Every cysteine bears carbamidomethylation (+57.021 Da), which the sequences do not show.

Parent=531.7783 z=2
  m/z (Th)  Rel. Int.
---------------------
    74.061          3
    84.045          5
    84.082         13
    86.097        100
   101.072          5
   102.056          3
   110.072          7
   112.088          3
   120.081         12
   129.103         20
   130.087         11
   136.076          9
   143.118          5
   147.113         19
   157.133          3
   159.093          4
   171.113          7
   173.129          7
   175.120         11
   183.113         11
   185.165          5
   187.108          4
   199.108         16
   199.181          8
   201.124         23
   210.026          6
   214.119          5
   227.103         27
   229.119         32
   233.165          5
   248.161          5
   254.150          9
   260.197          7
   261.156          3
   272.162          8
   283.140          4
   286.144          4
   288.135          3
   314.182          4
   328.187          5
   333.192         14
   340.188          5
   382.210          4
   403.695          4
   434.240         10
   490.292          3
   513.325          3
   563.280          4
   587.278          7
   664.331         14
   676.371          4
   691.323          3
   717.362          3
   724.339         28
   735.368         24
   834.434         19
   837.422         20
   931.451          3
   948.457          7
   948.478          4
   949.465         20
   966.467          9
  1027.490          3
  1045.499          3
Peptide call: IDVATETWK
Reliability: very high, 99%
Other contenders: none in contention
PTMs: none; Elemental formula: C48H75N11O16; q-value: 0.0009; From protein: Uncharacterized protein (SMACR_12071, A0A8S8ZY69); Organism: Sordaria macrospora; Precursor neutral mass: 1061.542 Da; Residues whose order the peaks leave open: none
Fragment matches:
- 74.061: imm. T
- 84.045: imm. E-H2O
- 84.082: imm. K-NH3
- 86.097: imm. L/I
- 102.056: imm. E
- 129.103: y1-H2O
- 130.087: y1-NH3
- 143.118: int VA-CO
- 147.113: y1
- 159.093: imm. W
- 171.113: int VA
- 201.124: a2
- 229.119: b2
- 254.150: int VAT-H2O
- 272.162: int VAT
- 288.135: int TW
- 328.187: b3
- 333.192: y2
- 434.240: y3
- 563.280: y4
- 664.331: y5
- 717.362: y6-H2O
- 735.368: y6
- 834.434: y7
- 931.451: y8-H2O
- 949.465: y8

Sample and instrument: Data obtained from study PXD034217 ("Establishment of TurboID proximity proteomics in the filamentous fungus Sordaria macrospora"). Species: Sordaria macrospora. Sample conditions: material: mycelium; medium: Sordaria Westergaard's medium with 50 nM biotin and 40 mg/L arginine; time: 4 days growth; treatment: biotin boost 10 µM, 30 min; extract: biotin affinity purification (Strep-Tactin). Digested with trypsin. Instrument = Q Exactive HF. The peak lists were processed by MaxQuant, which moves fragments of known charge to their 1+ m/z.